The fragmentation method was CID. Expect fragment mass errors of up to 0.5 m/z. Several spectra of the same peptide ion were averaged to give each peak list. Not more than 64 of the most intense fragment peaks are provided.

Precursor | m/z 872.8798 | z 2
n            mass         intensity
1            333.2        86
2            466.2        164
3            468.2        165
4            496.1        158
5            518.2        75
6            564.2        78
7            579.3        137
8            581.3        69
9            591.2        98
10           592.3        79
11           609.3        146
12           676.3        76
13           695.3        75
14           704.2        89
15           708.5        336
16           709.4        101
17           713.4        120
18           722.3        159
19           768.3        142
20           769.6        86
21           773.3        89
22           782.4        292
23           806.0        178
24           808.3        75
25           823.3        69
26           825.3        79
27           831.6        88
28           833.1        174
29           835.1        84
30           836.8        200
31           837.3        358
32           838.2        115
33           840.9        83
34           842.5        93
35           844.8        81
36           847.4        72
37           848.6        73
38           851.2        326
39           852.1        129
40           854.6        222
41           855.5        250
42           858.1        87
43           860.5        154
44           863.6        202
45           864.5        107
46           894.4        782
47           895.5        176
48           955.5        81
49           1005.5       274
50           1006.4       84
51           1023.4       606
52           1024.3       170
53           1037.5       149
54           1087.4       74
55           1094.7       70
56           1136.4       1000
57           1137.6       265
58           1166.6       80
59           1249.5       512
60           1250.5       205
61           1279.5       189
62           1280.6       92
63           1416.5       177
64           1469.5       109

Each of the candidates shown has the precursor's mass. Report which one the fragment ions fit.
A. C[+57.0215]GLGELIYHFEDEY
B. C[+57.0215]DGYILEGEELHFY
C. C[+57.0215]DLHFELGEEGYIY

B

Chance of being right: 0.99
Identified fragments: 466.2 = y3 | 579.3 = y4 | 837.3 = y6 | 894.4 = y7 | 1023.4 = y8 | 1136.4 = y9 | 1249.5 = y10 | 1469.5 = y12 | 496.1 = b4 | 609.3 = b5 | 722.3 = b6 | 851.2 = b7 | 1037.5 = b9 | 1166.6 = b10 | 1279.5 = b11 | 1416.5 = b12 | 782.4 = b13²⁺ | 591.2 = b5-H2O | 704.2 = b6-H2O | 468.2 = a4 | 581.3 = a5 | 823.3 = a7 | 708.5 = y5 or b12²⁺ | 838.2 = y6 M+1 | 852.1 = b7 M+1 | 895.5 = y7 M+1 | 1024.3 = y8 M+1 | 1137.6 = y9 M+1 | 1250.5 = y10 M+1 | 1280.6 = b11 M+1